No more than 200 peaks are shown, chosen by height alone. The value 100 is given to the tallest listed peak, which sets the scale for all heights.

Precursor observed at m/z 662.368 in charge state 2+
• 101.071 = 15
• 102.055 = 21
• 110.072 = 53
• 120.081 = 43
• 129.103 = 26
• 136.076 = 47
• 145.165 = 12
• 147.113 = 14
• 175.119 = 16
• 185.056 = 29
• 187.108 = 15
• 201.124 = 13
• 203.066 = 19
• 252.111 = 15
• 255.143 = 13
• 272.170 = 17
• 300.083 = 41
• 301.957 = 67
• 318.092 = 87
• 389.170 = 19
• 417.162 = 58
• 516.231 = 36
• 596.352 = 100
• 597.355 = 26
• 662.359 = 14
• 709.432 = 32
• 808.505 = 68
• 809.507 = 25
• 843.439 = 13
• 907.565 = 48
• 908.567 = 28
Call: DSDVVVIPAGVPR (99%)
Modified residues: none
Elemental formula: C58H98N16O19
Bonds covered: 8 of 12
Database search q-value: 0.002
Neutral mass: 1322.721 Da
Order not fixed by the main ion series: D1-S2, P8-V11
Explained peaks: 175.119 y1 | 272.170 y2 | 596.352 y6 | 709.432 y7 | 808.505 y8 | 907.565 y9 | 203.066 b2 | 318.092 b3 | 417.162 b4 | 516.231 b5 | 255.143 y2-NH3 | 185.056 b2-H2O | 300.083 b3-H2O | 389.170 a4 | 597.355 y6 M+1 | 809.507 y8 M+1 | 908.567 y9 M+1

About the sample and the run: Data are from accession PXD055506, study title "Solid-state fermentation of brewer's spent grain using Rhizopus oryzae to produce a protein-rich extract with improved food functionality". Organisms in this study: Hordeum vulgare and Rhizopus arrhizus. Sample conditions: treatment: solid-state fermentation with Rhizopus oryzae. Protein digestion was performed with trypsin. The instrument was Q Exactive HF, and the fragmentation method was HCD.